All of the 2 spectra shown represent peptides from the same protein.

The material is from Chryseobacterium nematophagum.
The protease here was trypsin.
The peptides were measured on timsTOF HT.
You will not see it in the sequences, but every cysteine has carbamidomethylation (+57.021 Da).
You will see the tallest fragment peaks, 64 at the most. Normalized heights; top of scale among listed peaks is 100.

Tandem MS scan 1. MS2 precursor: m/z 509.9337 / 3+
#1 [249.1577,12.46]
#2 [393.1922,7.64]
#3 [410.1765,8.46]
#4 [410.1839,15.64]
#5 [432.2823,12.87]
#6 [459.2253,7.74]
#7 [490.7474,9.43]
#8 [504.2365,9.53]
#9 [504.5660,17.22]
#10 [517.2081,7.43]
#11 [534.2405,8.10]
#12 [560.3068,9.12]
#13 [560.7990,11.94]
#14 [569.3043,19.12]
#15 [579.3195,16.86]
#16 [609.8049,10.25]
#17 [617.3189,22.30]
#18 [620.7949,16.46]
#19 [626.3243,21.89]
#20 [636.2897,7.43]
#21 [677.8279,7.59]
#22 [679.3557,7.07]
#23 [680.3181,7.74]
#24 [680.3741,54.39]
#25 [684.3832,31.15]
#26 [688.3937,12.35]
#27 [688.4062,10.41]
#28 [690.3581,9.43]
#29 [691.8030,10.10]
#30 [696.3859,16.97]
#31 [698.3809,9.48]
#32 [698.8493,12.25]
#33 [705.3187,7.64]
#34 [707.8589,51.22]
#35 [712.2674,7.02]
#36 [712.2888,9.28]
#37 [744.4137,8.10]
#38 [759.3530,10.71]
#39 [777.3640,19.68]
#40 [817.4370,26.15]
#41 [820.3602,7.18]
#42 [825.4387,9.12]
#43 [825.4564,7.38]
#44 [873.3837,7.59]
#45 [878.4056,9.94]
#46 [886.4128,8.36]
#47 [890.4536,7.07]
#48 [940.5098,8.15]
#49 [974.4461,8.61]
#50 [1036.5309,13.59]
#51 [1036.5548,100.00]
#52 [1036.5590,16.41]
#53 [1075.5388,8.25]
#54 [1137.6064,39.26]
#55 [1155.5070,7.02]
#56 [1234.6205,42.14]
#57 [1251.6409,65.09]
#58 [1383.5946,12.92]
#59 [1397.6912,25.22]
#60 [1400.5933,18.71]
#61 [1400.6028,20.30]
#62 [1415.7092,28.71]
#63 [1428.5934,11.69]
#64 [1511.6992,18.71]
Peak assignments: {"y10+": 1036.5548, "y12+": 1251.6409, "y13++": 707.8589, "y12-NH3+": 1234.6205, "y11+": 1137.6064, "y13-NH3+": 1397.6912, "y12-H2O++": 617.3189, "y12++": 626.3243, "y11++": 569.3043, "y4+": 432.2823, "a2+": 249.1577, "y7+": 688.3937, "y13-H2O++": 698.8493, "y11-NH3++": 560.7990, "b9-H2O++": 504.2365, "y11-H2O++": 560.3068, "int PNHAN": 534.2405, "y8+": 825.4564}
Best match: IYNTPNHANATAIK
Conf.: 0.99
Other contenders: none in contention

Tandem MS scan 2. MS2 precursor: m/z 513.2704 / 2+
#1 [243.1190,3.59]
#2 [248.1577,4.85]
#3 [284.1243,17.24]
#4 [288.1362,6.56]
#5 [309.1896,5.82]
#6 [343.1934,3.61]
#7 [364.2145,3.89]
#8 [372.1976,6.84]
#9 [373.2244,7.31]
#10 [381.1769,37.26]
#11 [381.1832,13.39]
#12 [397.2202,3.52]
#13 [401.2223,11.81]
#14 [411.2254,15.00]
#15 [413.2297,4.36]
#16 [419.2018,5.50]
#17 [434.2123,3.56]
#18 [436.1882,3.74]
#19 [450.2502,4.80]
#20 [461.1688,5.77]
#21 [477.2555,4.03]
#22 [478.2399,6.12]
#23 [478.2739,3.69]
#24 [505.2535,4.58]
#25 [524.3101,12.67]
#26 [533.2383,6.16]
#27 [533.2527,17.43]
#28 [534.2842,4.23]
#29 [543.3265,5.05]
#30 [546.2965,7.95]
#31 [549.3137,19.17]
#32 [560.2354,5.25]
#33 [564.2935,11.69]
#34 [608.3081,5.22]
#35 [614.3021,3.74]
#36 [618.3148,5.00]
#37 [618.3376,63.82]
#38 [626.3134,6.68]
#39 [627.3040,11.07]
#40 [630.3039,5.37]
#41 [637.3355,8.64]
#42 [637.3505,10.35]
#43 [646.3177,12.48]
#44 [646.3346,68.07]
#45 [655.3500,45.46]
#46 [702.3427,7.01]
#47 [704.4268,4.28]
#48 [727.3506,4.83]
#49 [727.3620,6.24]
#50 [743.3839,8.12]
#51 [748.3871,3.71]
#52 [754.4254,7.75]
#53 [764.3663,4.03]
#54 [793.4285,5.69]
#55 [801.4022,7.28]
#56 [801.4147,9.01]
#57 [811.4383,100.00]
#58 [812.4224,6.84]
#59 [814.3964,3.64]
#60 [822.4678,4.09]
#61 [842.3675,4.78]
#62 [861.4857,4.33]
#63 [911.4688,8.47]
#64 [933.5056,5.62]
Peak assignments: {"y7+": 811.4383, "y5+": 655.3500, "y3+": 411.2254, "y4+": 524.3101, "int GVMI": 401.2223, "y5-H2O+": 637.3355, "y6+": 754.4254, "int GVM": 288.1362, "y7-H2O+": 793.4285, "y2+": 248.1577, "y7-H2O++": 397.2202}
Best match: DVGVMIYTK
Conf.: 0.99
Other contenders: none in contention

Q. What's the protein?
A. GEVED domain-containing protein (D1632_15945, A0A3M7LAN5).